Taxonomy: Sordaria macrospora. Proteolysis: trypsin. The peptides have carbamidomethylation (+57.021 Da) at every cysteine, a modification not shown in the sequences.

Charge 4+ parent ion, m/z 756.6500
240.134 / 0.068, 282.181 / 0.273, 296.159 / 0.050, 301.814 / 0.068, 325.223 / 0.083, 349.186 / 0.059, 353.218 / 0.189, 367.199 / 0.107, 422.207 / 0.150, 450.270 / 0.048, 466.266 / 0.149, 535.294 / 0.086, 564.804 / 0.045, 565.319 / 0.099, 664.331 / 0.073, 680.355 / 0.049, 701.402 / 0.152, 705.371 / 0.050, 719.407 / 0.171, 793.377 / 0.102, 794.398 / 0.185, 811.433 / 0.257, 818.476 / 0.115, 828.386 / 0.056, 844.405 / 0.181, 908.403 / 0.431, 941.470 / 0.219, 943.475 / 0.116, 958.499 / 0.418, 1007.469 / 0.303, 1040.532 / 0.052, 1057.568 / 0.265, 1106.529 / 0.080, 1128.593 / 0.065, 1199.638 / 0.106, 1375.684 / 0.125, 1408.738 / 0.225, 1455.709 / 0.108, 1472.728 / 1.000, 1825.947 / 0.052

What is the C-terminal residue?
K, lysine.

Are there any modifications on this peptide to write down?
Yes, the following: oxidation on M27.

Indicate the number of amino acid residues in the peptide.
A total of 29 residues.

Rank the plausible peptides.
LVGNNALEFVAAPALAPPTAVVDEELM(ox)QK
Reliability: very high, 99%

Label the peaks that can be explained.
y3+ at 422.207 | y4+ at 535.294 | y5+ at 664.331 | y6+ at 793.377 | y7+ at 908.403 | y8+ at 1007.469 | y9+ at 1106.529 | y12+ at 1375.684 | y13+ at 1472.728 | b8+ at 811.433 | b9+ at 958.499 | b10+ at 1057.568 | b11+ at 1128.593 | b12+ at 1199.638 | y7-CH4SO+ at 844.405 | y8-CH4SO+ at 943.475 | y13-CH4SO+ at 1408.738 | y13-NH3+ at 1455.709 | b4-NH3+ at 367.199 | b8-NH3+ at 794.398 | b9-NH3+ at 941.470 | b10-NH3+ at 1040.532 | int(AAP) at 240.134 | int(PAL) at 282.181 | int(PPT) at 296.159 | int(APAL) at 353.218 | int(PALAP) at 450.270 | int(PPTAV) at 466.266